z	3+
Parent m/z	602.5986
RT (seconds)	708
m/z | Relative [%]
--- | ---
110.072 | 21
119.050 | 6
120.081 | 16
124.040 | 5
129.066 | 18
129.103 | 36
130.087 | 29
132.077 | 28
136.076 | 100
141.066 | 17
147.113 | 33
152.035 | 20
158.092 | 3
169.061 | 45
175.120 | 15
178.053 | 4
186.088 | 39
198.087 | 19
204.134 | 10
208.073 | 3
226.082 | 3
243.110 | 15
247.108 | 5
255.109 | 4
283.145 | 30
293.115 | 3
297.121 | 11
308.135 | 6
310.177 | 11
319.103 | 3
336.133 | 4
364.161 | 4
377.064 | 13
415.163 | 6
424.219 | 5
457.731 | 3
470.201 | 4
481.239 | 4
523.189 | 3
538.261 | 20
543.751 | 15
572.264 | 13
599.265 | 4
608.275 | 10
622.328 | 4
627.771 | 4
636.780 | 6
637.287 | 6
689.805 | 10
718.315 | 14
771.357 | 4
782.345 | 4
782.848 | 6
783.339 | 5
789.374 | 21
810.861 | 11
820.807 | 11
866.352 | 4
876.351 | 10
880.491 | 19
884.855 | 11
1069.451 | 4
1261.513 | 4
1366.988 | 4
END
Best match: GQGQYEGD(cam)RGYGGGGYK
Confidence: fair, 70%
Alternatives: GQGQYE(cam)GDRGYGGGGYK [speculative, 15%]
The peaks do not settle the modification site.
Protein: Oleosin 21.2 kDa (At5g40420, Q39165)
Protein positions: 25-41
Peak identities (best match):
147.113 y1
310.177 y2
424.219 y4
481.239 y5
538.261 y6
457.731 y9++
543.751 y10++
572.264 y11++
636.780 y12++
718.315 y13++
782.345 y14++
810.861 y15++
186.088 b2
243.110 b3
129.103 y1-H2O
130.087 y1-NH3
627.771 y12-H2O++
169.061 b2-NH3
226.082 b3-NH3
158.092 a2
293.115 internal YE
136.076 immonium Y
637.287 y12++ M+1
782.848 y14++ M+1

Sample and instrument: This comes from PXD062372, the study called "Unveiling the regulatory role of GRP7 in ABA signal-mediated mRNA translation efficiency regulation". Sample species: Arabidopsis thaliana. Sample details: material: seedlings, 3 days old; strain: Col-0; genotype: wild type (no FLAG tag); extract: anti-FLAG immunoprecipitate; method: in-gel digest, nanoLC-MS/MS Q Exactive. Proteins were cut into peptides with trypsin. Fragmentation | HCD.